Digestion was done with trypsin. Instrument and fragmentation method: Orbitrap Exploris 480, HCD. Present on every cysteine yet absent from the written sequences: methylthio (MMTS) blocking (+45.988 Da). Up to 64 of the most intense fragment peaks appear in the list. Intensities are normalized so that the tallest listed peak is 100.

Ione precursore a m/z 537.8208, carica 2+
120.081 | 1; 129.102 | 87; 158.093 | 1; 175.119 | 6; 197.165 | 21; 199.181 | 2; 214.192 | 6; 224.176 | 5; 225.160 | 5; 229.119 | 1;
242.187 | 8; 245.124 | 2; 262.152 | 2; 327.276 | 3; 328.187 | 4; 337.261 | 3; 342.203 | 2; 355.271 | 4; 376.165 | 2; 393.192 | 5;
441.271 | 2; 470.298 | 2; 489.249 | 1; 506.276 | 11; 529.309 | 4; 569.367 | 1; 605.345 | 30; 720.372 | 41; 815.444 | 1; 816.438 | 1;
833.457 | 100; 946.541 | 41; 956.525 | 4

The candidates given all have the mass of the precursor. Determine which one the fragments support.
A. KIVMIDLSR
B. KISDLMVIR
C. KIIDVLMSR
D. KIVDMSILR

Answer: C
Counting the matched b and y ions gives 5 for A, 4 for B, 12 for C and 4 for D.

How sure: 99%
Identified fragments: y1-NH3 (158.09); y1 (175.12); a2 (214.19); b2-H2O (224.18); b2-NH3 (225.16); int. ID (229.12); b2 (242.19); y2-NH3 (245.12); y2 (262.15); a3 (327.28); int. IDV (328.19); b3-H2O (337.26); int. IID (342.20); b3 (355.27); y3-NH3 (376.17); y3 (393.19); int. IIDV (441.27); b4 (470.30); y4-NH3 (489.25); y4 (506.28); prec-NH3²⁺ (529.31); b5 (569.37); y5 (605.35); y6 (720.37); y7-H2O (815.44); y7-NH3 (816.44); y7 (833.46); y8 (946.54)